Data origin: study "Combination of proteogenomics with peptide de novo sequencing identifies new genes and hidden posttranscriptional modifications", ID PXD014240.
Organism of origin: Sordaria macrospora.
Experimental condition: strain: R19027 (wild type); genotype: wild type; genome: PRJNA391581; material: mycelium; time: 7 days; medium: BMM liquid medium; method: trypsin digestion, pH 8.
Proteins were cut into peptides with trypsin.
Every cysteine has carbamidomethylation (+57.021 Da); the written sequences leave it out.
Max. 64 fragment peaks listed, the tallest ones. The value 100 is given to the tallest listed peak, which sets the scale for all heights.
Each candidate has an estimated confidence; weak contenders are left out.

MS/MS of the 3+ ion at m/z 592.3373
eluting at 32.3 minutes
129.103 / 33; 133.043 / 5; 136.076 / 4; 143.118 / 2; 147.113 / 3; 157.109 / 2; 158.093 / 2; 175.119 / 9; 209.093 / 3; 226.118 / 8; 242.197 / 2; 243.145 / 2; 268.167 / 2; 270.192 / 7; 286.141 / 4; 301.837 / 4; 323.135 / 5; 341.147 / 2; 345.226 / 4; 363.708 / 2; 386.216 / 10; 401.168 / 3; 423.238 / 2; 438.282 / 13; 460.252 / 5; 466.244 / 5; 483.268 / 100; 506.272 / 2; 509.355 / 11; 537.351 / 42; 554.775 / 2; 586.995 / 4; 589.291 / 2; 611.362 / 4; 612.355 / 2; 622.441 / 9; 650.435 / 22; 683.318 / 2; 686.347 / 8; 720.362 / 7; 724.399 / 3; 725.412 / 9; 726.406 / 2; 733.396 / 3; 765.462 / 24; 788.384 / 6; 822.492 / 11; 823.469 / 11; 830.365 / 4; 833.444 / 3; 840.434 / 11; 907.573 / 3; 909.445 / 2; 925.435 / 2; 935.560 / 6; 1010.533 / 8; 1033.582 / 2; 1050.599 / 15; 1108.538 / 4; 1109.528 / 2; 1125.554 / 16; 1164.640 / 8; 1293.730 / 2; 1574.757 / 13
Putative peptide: RIPAVIN[+0.9840]GLDNKPPNR (confidence 99%)
Modified residues: deamidation on N7
Chemical formula: C77H131N25O23
Calculated mass: 1773.9850 Da
Matched intensity: 69%
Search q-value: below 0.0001
Assigned peaks: 175.119 [y1 +R] | 386.216 [y3 +PN] | 483.268 [y4 +P] | 611.362 [y5 +K] | 725.412 [y6 +N] | 840.434 [y7 +D] | 1010.533 [y9 +GL] | 1125.554 [y10 +N[+0.9840]] | 270.192 [b2 +RI] | 438.282 [b4 +PA] | 537.351 [b5 +V] | 650.435 [b6 +I] | 765.462 [b7 +N[+0.9840]] | 822.492 [b8 +G] | 935.560 [b9 +L] | 1050.599 [b10 +D] | 1164.640 [b11 +N] | 157.109 [y1-H2O] | 158.093 [y1-NH3] | 466.244 [y4-NH3] | 1108.538 [y10-NH3] | 554.775 [y10-NH3²⁺] | 242.197 [a2] | 509.355 [a5] | 622.441 [a6] | 907.573 [a9] | 243.145 [int(NK)] | 268.167 [int(PAV)] | 286.141 [int(IN[+0.9840]G)] | 401.168 [int(N[+0.9840]GLD)]